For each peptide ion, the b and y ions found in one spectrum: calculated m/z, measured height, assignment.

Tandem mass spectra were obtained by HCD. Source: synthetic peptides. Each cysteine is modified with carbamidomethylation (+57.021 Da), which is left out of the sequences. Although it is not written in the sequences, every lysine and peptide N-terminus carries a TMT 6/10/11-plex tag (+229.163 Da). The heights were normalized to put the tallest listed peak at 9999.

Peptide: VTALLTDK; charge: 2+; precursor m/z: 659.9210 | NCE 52
m=430.29 i=9999 "b2" / m=501.32 i=9398 "b3" / m=329.24 i=8700 "b1" / m=376.28 i=7001 "y1" / m=614.41 i=3100 "b4"
m=491.30 i=1300 "y2" / m=592.35 i=1300 "y3" / m=705.43 i=700 "y4" / m=727.49 i=400 "b5" / m=818.52 i=300 "y5"

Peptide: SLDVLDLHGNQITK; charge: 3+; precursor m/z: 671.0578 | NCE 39
m=872.49 i=9999 "b6" / m=477.32 i=4399 "y2" / m=889.53 i=3701 "y6" / m=545.31 i=3401 "b3" / m=644.38 i=2700 "b4"
m=985.58 i=2700 "b7" / m=590.41 i=1999 "y3" / m=376.28 i=1800 "y1" / m=513.80 i=1800 "y7 2+" / m=561.82 i=1200 "b8 2+"
m=832.51 i=1100 "y5" / m=718.47 i=1000 "y4" / m=757.47 i=1000 "b5" / m=647.35 i=900 "b10 2+" / m=711.38 i=700 "b11 2+"
m=590.33 i=600 "b9 2+" / m=317.20 i=500 "b1" / m=430.29 i=500 "b2" / m=570.34 i=500 "y8 2+" / m=1026.59 i=400 "y7"
m=767.92 i=100 "b12 2+" / m=1122.64 i=100 "b8"

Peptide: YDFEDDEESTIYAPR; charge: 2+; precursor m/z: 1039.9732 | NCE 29
m=508.26 i=9999 "b2" / m=1065.52 i=8300 "y9" / m=1180.55 i=7001 "y10" / m=899.40 i=6899 "b5" / m=1014.43 i=6201 "b6"
m=1571.69 i=6201 "y13" / m=807.44 i=3200 "y7" / m=393.23 i=2800 "b1" / m=1272.51 i=2600 "b8" / m=784.37 i=2400 "b4"
m=1686.71 i=2400 "y14" / m=272.17 i=2199 "y2" / m=1295.57 i=2199 "y11" / m=1143.47 i=1999 "b7" / m=343.21 i=1600 "y3"
m=655.33 i=1500 "b3" / m=936.48 i=1400 "y8" / m=506.27 i=1300 "y4" / m=1807.77 i=800 "b13" / m=1424.62 i=700 "y12"
m=1460.59 i=700 "b10" / m=1573.67 i=700 "b11" / m=1736.74 i=700 "b12" / m=619.36 i=500 "y5"

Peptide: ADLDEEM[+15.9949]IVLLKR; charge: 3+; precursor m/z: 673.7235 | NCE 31
m=644.35 i=9999 "b4" / m=688.41 i=9999 "y9 2+" / m=175.12 i=7499 "y1" / m=416.23 i=7499 "b2" / m=802.47 i=7499 "y11 2+"
m=902.43 i=7499 "b6" / m=773.39 i=5000 "b5" / m=923.03 i=5000 "b12 2+" / m=1049.47 i=5000 "b7" / m=559.37 i=2500 "y7 2+"
m=623.89 i=2500 "y8 2+"

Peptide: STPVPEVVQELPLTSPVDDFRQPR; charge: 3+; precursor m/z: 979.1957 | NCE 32
m=352.20 i=9999 "y5 2+" / m=409.72 i=7402 "y6 2+" / m=614.37 i=4799 "b4" / m=418.25 i=3401 "b2" / m=764.40 i=2500 "y13 2+"
m=820.94 i=2099 "y14 2+" / m=939.53 i=1800 "b7" / m=317.20 i=1600 "b1" / m=1259.67 i=1500 "y22 2+" / m=840.47 i=1400 "b6"
m=1038.60 i=1200 "b8" / m=272.17 i=1100 "y2" / m=1161.61 i=1100 "y20 2+" / m=400.23 i=1000 "y3" / m=703.40 i=1000 "y5"
m=565.29 i=900 "y9 2+" / m=1295.70 i=800 "b10" / m=1408.79 i=800 "b11" / m=818.43 i=700 "y6" / m=608.81 i=500 "y10 2+"
m=1048.56 i=500 "y18 2+" / m=1527.79 i=500 "y13" / m=175.12 i=400 "y1" / m=659.33 i=400 "y11 2+" / m=999.03 i=400 "y17 2+"
m=467.23 i=300 "y7 2+" / m=949.49 i=300 "y16 2+" / m=1129.57 i=300 "y9" / m=885.46 i=200 "y15 2+" / m=1166.66 i=200 "b9"
m=1216.61 i=200 "y10" / m=1268.68 i=200 "b21 2+" / m=1310.19 i=200 "y23 2+" / m=1332.71 i=200 "b22 2+" / m=1381.23 i=200 "b23 2+"
m=278.67 i=100 "y4 2+" / m=515.30 i=100 "b3" / m=1317.65 i=100 "y11"

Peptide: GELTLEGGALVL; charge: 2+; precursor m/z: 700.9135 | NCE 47
m=630.37 i=9999 "b4" / m=743.45 i=5297 "b5" / m=416.23 i=4099 "b2" / m=529.32 i=4099 "b3" / m=986.54 i=4099 "b8"
m=872.49 i=2099 "b6" / m=929.51 i=1999 "b7" / m=1057.57 i=1000 "b9" / m=231.17 i=700 "y2" / m=287.19 i=600 "b1"
m=132.10 i=300 "y1" / m=344.25 i=100 "y3"

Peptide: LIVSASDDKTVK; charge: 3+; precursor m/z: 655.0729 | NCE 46
m=343.25 i=9999 "b1" / m=456.34 i=5800 "b2" / m=376.28 i=3798 "y1" / m=555.41 i=2400 "b3" / m=467.33 i=1999 "y4 2+"
m=475.34 i=1700 "y2" / m=576.39 i=1700 "y3" / m=642.44 i=1500 "b4" / m=524.84 i=800 "y5 2+" / m=1030.56 i=700 "b8"
m=713.48 i=600 "b5" / m=915.53 i=600 "b7" / m=933.65 i=400 "y4" / m=704.91 i=300 "y9 2+" / m=754.44 i=300 "y10 2+"
m=625.87 i=200 "y7 2+" / m=661.39 i=200 "y8 2+" / m=744.94 i=200 "b10 2+" / m=800.51 i=200 "b6" / m=1408.80 i=200 "y9"
m=582.36 i=100 "y6 2+" / m=694.41 i=100 "b9 2+" / m=810.98 i=100 "y11 2+" / m=1321.77 i=100 "y8"

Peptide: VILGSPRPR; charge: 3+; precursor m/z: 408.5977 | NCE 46
m=329.24 i=9999 "b1" / m=442.32 i=5898 "b2" / m=175.12 i=3300 "y1" / m=272.17 i=3100 "y2" / m=555.41 i=900 "b3"
m=612.43 i=600 "b4" / m=669.38 i=600 "y6" / m=263.17 i=400 "y4 2+" / m=391.74 i=400 "y7 2+" / m=525.33 i=400 "y4"
m=782.46 i=400 "y7" / m=448.28 i=200 "y8 2+" / m=306.68 i=100 "y5 2+" / m=895.55 i=100 "y8"

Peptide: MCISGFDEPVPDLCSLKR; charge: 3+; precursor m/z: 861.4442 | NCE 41
m=521.24 i=9999 "b2" / m=1040.47 i=9198 "b7" / m=503.31 i=7699 "y6 2+" / m=778.38 i=6298 "b5" / m=609.35 i=5400 "y8 2+"
m=1217.69 i=5200 "y8" / m=634.33 i=4799 "b3" / m=361.21 i=4399 "b1" / m=1005.61 i=4199 "y6" / m=1169.52 i=3999 "b8"
m=721.36 i=3899 "b4" / m=175.12 i=3701 "y1" / m=925.45 i=1800 "b6" / m=892.52 i=1200 "y5" / m=1413.81 i=1100 "y10"
m=707.41 i=1000 "y10 2+" / m=732.49 i=700 "y4" / m=1120.63 i=700 "y7" / m=366.75 i=500 "y4 2+" / m=532.38 i=500 "y2"
m=645.46 i=500 "y3" / m=560.82 i=400 "y7 2+" / m=771.93 i=400 "y11 2+" / m=1266.57 i=400 "b9" / m=446.77 i=300 "y5 2+"
m=1316.76 i=300 "y9"

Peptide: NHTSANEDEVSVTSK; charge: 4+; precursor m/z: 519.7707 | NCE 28
m=564.36 i=9999 "y3" / m=614.28 i=9047 "b9 2+" / m=463.31 i=8930 "y2" / m=707.33 i=5239 "b11 2+" / m=663.81 i=4284 "b10 2+"
m=376.28 i=4167 "y1" / m=549.75 i=2262 "b8 2+" / m=282.68 i=2024 "y3 2+" / m=663.42 i=714 "y4" / m=750.46 i=714 "y5"
m=232.16 i=595 "y2 2+" / m=492.24 i=595 "b7 2+" / m=756.86 i=476 "b12 2+" / m=332.22 i=238 "y4 2+" / m=427.72 i=238 "b6 2+"
m=481.27 i=238 "b2" / m=1227.54 i=238 "b9"

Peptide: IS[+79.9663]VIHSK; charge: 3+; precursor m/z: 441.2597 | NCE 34
m=463.31 i=9999 "y2" / m=300.69 i=4699 "y3 2+" / m=376.28 i=2500 "y1" / m=600.37 i=2500 "y3" / m=343.25 i=600 "b1"
m=722.41 i=500 "b4" / m=510.25 i=300 "b2" / m=357.23 i=200 "y4 2+" / m=609.32 i=200 "b3" / m=430.24 i=100 "b5 2+"
m=713.45 i=100 "y4"

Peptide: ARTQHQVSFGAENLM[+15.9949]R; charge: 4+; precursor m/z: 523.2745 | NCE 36
m=476.27 i=9999 "b6 2+" / m=671.36 i=8197 "b10 2+" / m=569.32 i=6201 "b8 2+" / m=412.24 i=5200 "b5 2+" / m=525.80 i=4499 "b7 2+"
m=317.85 i=2800 "b6 3+" / m=549.28 i=2700 "y4" / m=706.88 i=2300 "b11 2+" / m=379.88 i=1999 "b8 3+" / m=678.32 i=1899 "y5"
m=175.12 i=1800 "y1" / m=806.38 i=1800 "y7" / m=642.85 i=1600 "b9 2+" / m=322.15 i=1300 "y2" / m=435.24 i=1300 "y3"
m=447.91 i=1100 "b10 3+" / m=771.40 i=900 "b12 2+" / m=350.87 i=700 "b7 3+" / m=597.30 i=700 "y15 3+" / m=749.36 i=700 "y6"
m=823.47 i=700 "b5" / m=828.43 i=500 "b13 2+" / m=953.45 i=400 "y8" / m=1040.48 i=300 "y9" / m=218.12 i=200 "y3 2+"
m=343.71 i=200 "b4 2+" / m=428.91 i=200 "b9 3+" / m=951.53 i=200 "b6" / m=275.16 i=100 "b5 3+" / m=958.49 i=100 "b15 2+"

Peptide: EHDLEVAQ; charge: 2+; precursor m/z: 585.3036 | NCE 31
m=427.22 i=9999 "b5 2+" / m=853.43 i=6498 "b5" / m=147.08 i=3000 "y1" / m=952.49 i=2900 "b6" / m=611.30 i=2600 "b3"
m=218.11 i=2400 "y2" / m=476.75 i=2199 "b6 2+" / m=362.70 i=1899 "b4 2+" / m=1023.53 i=1700 "b7" / m=724.38 i=1300 "b4"
m=512.27 i=700 "b7 2+" / m=496.27 i=500 "b2" / m=317.18 i=200 "y3" / m=359.21 i=200 "b1"

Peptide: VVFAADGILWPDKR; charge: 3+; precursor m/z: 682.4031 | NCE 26
m=607.37 i=9999 "y8 2+" / m=266.69 i=8998 "y2 2+" / m=832.48 i=4399 "b6" / m=858.99 i=2300 "y13 2+" / m=744.46 i=1800 "y4"
m=329.24 i=1600 "b1" / m=1513.83 i=1400 "b12" / m=809.45 i=1300 "y12 2+" / m=1115.67 i=1300 "b9" / m=889.50 i=1100 "b7"
m=1002.58 i=1000 "b8" / m=372.73 i=900 "y4 2+" / m=936.05 i=900 "b13 2+" / m=428.31 i=800 "b2" / m=522.31 i=700 "y6 2+"
m=930.54 i=700 "y5" / m=175.12 i=600 "y1" / m=465.77 i=600 "y5 2+" / m=735.92 i=500 "y11 2+" / m=532.38 i=400 "y2"
m=575.38 i=400 "b3" / m=646.41 i=400 "b4" / m=700.40 i=400 "y10 2+" / m=1043.62 i=400 "y6" / m=1301.75 i=400 "b10"
m=717.45 i=300 "b5" / m=647.40 i=200 "y3" / m=664.88 i=100 "y9 2+"